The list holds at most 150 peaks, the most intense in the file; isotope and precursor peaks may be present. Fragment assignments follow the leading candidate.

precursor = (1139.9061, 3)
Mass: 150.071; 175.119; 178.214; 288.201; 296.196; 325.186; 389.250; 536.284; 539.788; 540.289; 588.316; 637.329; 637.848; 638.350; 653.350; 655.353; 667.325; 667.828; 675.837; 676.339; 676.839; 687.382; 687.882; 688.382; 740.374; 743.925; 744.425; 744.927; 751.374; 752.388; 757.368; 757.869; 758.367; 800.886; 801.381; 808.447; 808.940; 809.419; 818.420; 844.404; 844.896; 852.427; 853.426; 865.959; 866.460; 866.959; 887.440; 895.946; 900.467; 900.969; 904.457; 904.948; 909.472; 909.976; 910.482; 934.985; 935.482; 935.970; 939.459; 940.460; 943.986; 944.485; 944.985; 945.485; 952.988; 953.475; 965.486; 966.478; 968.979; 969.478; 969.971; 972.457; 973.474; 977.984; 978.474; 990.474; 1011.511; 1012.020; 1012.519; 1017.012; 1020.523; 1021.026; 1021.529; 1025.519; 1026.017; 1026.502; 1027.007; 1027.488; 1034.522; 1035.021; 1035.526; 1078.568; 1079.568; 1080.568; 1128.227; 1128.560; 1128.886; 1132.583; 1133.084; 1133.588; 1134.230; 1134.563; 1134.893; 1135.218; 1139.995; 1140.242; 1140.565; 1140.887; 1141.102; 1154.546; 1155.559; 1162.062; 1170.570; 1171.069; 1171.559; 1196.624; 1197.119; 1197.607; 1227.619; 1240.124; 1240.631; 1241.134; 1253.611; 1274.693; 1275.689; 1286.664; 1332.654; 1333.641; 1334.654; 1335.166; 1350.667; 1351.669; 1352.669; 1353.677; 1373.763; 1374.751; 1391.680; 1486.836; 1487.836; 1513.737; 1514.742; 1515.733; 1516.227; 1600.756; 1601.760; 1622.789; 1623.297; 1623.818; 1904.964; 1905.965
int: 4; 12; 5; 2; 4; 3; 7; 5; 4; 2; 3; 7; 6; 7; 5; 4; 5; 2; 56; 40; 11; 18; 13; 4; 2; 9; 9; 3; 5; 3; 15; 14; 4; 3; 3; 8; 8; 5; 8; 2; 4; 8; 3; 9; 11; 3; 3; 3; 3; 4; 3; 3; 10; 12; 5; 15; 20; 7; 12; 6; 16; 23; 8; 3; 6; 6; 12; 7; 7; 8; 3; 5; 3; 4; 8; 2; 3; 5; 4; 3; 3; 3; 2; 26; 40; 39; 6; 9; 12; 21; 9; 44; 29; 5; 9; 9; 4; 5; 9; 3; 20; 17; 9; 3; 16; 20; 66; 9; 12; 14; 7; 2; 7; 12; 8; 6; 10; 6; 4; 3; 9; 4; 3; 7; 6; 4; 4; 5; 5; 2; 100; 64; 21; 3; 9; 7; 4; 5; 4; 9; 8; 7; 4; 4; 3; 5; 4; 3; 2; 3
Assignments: 175.119 = y1 | 288.201 = y2 | 296.196 = internal PVV | 325.186 = internal PVQ | 389.250 = y3 | 536.284 = y4 | 539.788 = b8++ | 540.289 = b8++ 13C | 588.316 = b9++ | 637.329 = y5 | 637.848 = b10++ | 638.350 = b10++ 13C | 653.350 = internal PVVIED | 655.353 = b5 | 667.325 = y12-NH3++ | 667.828 = y12-NH3++ 13C | 675.837 = y12++ | 676.339 = y12++ 13C | 676.839 = y12++ 13C2 | 687.382 = b11++ | 687.882 = b11++ 13C | 688.382 = b11++ 13C2 | 743.925 = b12++ | 744.425 = b12++ 13C | 744.927 = b12++ 13C2 | 751.374 = y6 | 752.388 = y6 13C | 757.368 = y13++ | 757.869 = y13++ 13C | 758.367 = y13++ 13C2 | 800.886 = y14++ | 801.381 = y14++ 13C | 808.447 = b13++ | 808.940 = b13++ 13C | 818.420 = b6 | 844.404 = y15++ | 844.896 = y15++ 13C | 852.427 = y7 | 853.426 = y7 13C | 865.959 = b14++ | 866.460 = b14++ 13C | 866.959 = b14++ 13C2 | 900.467 = b15-H2O++ | 900.969 = b15-NH3++ | 909.472 = b15++ | 909.976 = b15++ 13C | 910.482 = b15++ 13C2 | 939.459 = y8 | 940.460 = y8 13C | 943.986 = b16-H2O++ | 944.485 = b16-NH3++ | 944.985 = b16-NH3++ 13C | 945.485 = b16-NH3++ 13C2 | 952.988 = b16++ | 953.475 = b16++ 13C | 965.486 = b7 | 966.478 = b7 13C | 1025.519 = b17-H2O++ | 1026.017 = b17-NH3++ | 1026.502 = y9 | 1027.488 = y9 13C | 1034.522 = b17++ | 1035.021 = b17++ 13C | 1035.526 = b17++ 13C2 | 1078.568 = b8 | 1079.568 = b8 13C | 1080.568 = b8 13C2 | 1132.583 = b19++ | 1133.084 = b19++ 13C | 1133.588 = b19++ 13C2 | 1134.230 = p-NH3+++ | 1134.563 = p-NH3+++ 13C | 1134.893 = p-NH3+++ 13C2 | 1135.218 = p-NH3+++ 13C3 | 1154.546 = y10 | 1155.559 = y10 13C | 1162.062 = y21-NH3++ | 1170.570 = y21++ | 1171.069 = y21++ 13C | 1171.559 = y21++ 13C2 | 1196.624 = b20++ | 1197.119 = b20++ 13C | 1197.607 = b20++ 13C2 | 1240.124 = b21++ | 1253.611 = y11 | 1274.693 = b10 | 1275.689 = b10 13C | 1286.664 = y12-CH4SO | 1332.654 = y12-H2O | 1333.641 = y12-NH3 | 1334.654 = y12-NH3 13C | 1350.667 = y12 | 1351.669 = y12 13C | 1352.669 = y12 13C2 | 1353.677 = y12 13C3 | 1373.763 = b11 | 1374.751 = b11 13C | 1486.836 = b12 | 1487.836 = b12 13C | 1513.737 = y13 | 1514.742 = y13 13C | 1515.733 = y13 13C2 | 1600.756 = y14 | 1601.760 = y14 13C | 1622.789 = y28-NH3++ | 1623.297 = y28-NH3++ 13C | 1623.818 = y28-NH3++ 13C2 | 1904.964 = b16 | 1905.965 = b16 13C
Possible sequences:
- RQQELYFLPVVIEDSSYPVQSSTNTM[Oxidation]TIR: high, 99%
Modifications: oxidation on M26; Formula: C150H237N39O50S; Calculated monoisotopic mass: 3416.6922 Da; Share of listed intensity explained: 79%; Backbone bonds with an ion: 24 of 28; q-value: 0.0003; Order not shown by the fragments: R1-L5

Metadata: Sample details: run type: standard; material: synthetic tryptic peptide pool. Acquisition: HCD on Orbitrap Fusion ETD. Origin: chemical peptide synthesis.